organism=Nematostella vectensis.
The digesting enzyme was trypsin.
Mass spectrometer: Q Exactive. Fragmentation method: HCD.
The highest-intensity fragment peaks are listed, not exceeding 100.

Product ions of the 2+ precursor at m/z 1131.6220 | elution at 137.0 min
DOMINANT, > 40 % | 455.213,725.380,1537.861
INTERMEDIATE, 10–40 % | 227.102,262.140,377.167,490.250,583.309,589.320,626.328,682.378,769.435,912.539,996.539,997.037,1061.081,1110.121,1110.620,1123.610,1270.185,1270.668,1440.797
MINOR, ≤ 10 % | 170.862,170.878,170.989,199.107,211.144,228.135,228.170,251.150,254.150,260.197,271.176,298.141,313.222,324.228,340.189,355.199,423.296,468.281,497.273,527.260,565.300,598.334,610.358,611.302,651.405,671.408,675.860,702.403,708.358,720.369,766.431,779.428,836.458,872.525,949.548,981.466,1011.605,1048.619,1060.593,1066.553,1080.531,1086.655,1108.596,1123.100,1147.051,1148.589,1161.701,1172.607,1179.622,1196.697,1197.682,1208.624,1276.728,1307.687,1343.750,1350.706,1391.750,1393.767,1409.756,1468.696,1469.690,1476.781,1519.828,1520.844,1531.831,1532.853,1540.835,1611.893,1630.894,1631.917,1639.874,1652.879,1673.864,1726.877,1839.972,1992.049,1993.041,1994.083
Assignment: (carb)-VKPELDPPFGQVPLLVIDDK
Confidence: fairly confident
Also possible: none in contention
Mods: carbamylation on the N-terminus
Monoisotopic mass: 2261.2307 Da
Precursor error: -0.6 ppm
Intensity explained: 66%
Bonds covered: 15 of 19
From protein: Glutathione transferase (NEMVEDRAFT_v1g113255, A7SCI4)
Observed mass: 2261.229 Da
Fragment assignments:
- internal PE-CO, 199.107
- internal PL, 211.144
- internal PE, 227.102
- internal QV, 228.135
- b2-NH3, 254.150
- y2, 262.140
- b2, 271.176
- internal PLL, 324.228
- internal PEL, 340.189
- internal KPE, 355.199
- y3, 377.167
- internal VPLL, 423.296
- internal PELD, 455.213
- internal KPEL, 468.281
- y4, 490.250
- b4, 497.273
- internal PPFGQ, 527.260
- y5, 589.320
- b5, 610.358
- b11^2+, 626.328
- internal PLLVID, 651.405
- b12^2+, 675.860
- y6, 702.403
- b6-NH3, 708.358
- b6, 725.380
- y14^2+, 769.435
- y8, 912.539
- y18^2+, 996.539
- y18^2+ M+1, 997.037
- y9, 1011.605
- y19^2+, 1060.593
- b9, 1066.553
- precursor-NH3^2+, 1123.100
- precursor-NH3^2+ M+1, 1123.610
- y11, 1196.697
- y12, 1343.750
- b12, 1350.706
- y13, 1440.797
- y14-H2O, 1519.828
- y14-NH3, 1520.844
- y14, 1537.861
- y15, 1652.879
- y18, 1992.049
- y18 M+1, 1993.041